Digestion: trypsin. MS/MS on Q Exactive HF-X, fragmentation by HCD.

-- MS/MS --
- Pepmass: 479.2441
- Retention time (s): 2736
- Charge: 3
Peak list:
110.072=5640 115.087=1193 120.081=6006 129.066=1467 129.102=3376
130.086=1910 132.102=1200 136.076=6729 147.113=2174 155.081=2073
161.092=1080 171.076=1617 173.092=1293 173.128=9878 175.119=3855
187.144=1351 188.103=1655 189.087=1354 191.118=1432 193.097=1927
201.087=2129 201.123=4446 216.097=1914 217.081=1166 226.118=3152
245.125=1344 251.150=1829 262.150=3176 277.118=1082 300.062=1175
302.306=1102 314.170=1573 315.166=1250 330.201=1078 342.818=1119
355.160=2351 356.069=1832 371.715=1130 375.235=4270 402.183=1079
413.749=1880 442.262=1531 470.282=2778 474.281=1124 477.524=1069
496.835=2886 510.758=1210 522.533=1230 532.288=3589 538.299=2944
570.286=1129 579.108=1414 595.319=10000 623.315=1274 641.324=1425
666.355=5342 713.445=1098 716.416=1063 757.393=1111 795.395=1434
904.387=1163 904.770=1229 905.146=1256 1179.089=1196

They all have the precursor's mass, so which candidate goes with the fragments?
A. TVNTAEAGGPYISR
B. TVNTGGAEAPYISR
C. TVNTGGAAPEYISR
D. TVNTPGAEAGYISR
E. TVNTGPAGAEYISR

D, TVNTPGAEAGYISR. A count of matched b and y ions gives 7 for A, 7 for B, 7 for C, 12 for D and 10 for E.

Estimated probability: 99%
Interpreted peaks: 175.119 -> y1 | 262.150 -> y2 | 375.235 -> y3 | 538.299 -> y4 | 595.319 -> y5 | 666.355 -> y6 | 795.395 -> y7 | 510.758 -> y10 2+ | 201.123 -> b2 | 315.166 -> b3 | 570.286 -> b6 | 641.324 -> b7 | 245.125 -> y2-NH3 | 623.315 -> b7-H2O | 173.128 -> a2 | 129.066 -> internal GA | 155.081 -> internal PG | 173.092 -> internal AE-CO | 188.103 -> internal NT-CO | 201.087 -> internal AE | 216.097 -> internal NT | 226.118 -> internal PGA | 355.160 -> internal PGAE | 136.076 -> immonium Y